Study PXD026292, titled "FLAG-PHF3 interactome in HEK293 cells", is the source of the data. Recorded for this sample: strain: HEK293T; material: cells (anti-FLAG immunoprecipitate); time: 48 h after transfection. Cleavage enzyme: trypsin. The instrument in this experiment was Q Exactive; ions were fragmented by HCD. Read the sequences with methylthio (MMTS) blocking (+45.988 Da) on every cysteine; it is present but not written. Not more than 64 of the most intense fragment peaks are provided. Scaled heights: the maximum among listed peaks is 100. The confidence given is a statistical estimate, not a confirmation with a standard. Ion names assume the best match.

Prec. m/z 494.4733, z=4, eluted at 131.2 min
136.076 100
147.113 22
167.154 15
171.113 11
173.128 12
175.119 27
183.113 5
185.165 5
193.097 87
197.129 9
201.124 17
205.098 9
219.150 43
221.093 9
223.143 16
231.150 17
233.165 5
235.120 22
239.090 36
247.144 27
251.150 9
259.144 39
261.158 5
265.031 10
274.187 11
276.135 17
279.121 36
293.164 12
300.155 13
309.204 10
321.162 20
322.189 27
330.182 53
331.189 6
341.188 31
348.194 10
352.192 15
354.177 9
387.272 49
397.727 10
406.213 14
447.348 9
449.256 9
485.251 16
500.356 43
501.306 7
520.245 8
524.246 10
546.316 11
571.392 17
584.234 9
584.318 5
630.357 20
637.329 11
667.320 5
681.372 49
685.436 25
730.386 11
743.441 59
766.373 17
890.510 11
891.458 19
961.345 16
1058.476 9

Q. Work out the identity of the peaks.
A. 136.08 imm(Y), 147.11 y1, 193.10 a2, 221.09 b2, 261.16 y2, 330.18 y3-H2O, 341.19 y6^2+, 348.19 y3, 397.73 y7^2+, 485.25 y4, 584.23 internal PHLCS, 584.32 y5, 681.37 y6, 891.46 y8-H2O, 1058.48 y9

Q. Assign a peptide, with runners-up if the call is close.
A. GYPHLCSICDLPVHSNK
Certainty: very strong